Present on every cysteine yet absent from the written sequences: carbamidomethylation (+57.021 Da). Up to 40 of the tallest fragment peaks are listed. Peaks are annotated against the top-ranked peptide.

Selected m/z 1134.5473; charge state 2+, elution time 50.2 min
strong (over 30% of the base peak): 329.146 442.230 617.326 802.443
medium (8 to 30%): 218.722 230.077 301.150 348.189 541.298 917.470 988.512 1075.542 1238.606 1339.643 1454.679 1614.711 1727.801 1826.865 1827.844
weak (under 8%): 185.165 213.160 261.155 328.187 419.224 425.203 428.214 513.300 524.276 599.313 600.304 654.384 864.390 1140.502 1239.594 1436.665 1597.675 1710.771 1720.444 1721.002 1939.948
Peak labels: 261.155 -> y_2, 348.189 -> y_3, 419.224 -> y_4, 617.326 -> y_6, 802.443 -> y_8, 917.470 -> y_9, 988.512 -> y_10, 1075.542 -> y_11, 1238.606 -> y_12, 1339.643 -> y_13, 1454.679 -> y_14, 1614.711 -> y_15, 1727.801 -> y_16, 1826.865 -> y_17, 1939.948 -> y_18, 230.077 -> b_2, 329.146 -> b_3, 442.230 -> b_4, 541.298 -> b_5, 654.384 -> b_6, 599.313 -> y_6-H2O, 600.304 -> y_6-NH3, 1436.665 -> y_14-H2O, 1597.675 -> y_15-NH3, 1710.771 -> y_16-NH3, 425.203 -> b_4-NH3, 524.276 -> b_5-NH3, 301.150 -> a_3, 513.300 -> a_5, 185.165 -> VI-CO internal, 213.160 -> VI internal, 328.187 -> DVI internal
First choice: NDVIVLCDTYSADGKPTASNK (99%)
Formula: C95H154N26O36S
Calculated monoisotopic mass: 2267.0740 Da
Error: +2.7 ppm
Cleavages seen: 16 of 20
Protein match: Glutamine synthetase 1, mitochondrial (Gs1, P20477)
Protein's organism: Drosophila melanogaster
Neutral mass: 2267.080 Da
Residues the ladder does not order: N1-D2, G14-K15, P16-T17, N20-K21

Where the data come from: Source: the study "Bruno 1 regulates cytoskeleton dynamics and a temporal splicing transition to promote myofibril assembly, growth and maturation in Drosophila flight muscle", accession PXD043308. The sample is from Drosophila melanogaster. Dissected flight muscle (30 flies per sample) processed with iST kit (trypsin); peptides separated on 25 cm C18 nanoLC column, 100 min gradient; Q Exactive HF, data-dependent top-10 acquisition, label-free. Sample details: material: flight muscle. The proteins had been digested by trypsin. These are HCD spectra acquired on Q Exactive HF.